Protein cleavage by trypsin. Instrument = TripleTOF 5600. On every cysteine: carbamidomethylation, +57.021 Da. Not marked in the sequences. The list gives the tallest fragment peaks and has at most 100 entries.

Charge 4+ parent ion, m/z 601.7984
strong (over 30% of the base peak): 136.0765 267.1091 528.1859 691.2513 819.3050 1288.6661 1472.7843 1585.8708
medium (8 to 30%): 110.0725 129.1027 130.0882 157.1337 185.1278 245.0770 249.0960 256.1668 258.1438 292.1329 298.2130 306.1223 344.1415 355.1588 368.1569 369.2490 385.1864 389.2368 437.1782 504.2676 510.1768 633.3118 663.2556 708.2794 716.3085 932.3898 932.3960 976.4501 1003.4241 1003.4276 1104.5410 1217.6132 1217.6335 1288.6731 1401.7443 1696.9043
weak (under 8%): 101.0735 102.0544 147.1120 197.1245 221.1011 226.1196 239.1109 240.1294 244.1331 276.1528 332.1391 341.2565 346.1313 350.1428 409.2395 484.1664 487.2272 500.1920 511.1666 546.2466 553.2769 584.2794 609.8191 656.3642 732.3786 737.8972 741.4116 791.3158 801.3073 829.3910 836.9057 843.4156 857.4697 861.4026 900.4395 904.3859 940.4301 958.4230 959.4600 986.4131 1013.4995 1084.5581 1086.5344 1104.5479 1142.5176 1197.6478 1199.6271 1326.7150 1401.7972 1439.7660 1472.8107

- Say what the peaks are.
  147.1120: y1 | 276.1528: y2 | 389.2368: y3 | 504.2676: y4 | 633.3118: y5 | 732.3786: y6 | 976.4501: y8 | 1104.5410: y9 | 1217.6335: y10 | 1288.6661: y11 | 1401.7443: y12 | 1472.7843: y13 | 1585.8708: y14 | 857.4697: y15 2+ | 267.1091: b2 | 368.1569: b3 | 528.1859: b4 | 691.2513: b5 | 346.1313: b5 2+ | 819.3050: b6 | 932.3960: b7 | 1003.4276: b8 | 836.9057: b14 2+ | 129.1027: y1-H2O | 130.0882: y1-NH3 | 258.1438: y2-H2O | 843.4156: y7-H2O | 1086.5344: y9-H2O | 1199.6271: y10-H2O | 1696.9043: y15-NH3 | 249.0960: b2-H2O | 350.1428: b3-H2O | 510.1768: b4-H2O | 801.3073: b6-H2O | 986.4131: b8-NH3 | 239.1109: a2 | 500.1920: a4 | 663.2556: a5 | 791.3158: a6 | 157.1337: int(IA-CO) | 185.1278: int(IA) | 245.0770: int(DE) | 256.1668: int(ALA) | 298.2130: int(IAL) | 369.2490: int(IALA) | 102.0544: imm E | 110.0725: imm H | 136.0765: imm Y

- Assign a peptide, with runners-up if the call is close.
  HETCYQIALAIKDEVEDLEK
Conf.: very high

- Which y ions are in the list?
  y1, y2, y3, y4, y5, y6, y8, y9, y10, y11, y12, y13, y14 and y15.

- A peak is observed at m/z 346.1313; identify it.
  m/z 346.1313 is identified as b5 2+, representing the first 5 residues (HETCY), charge 2+.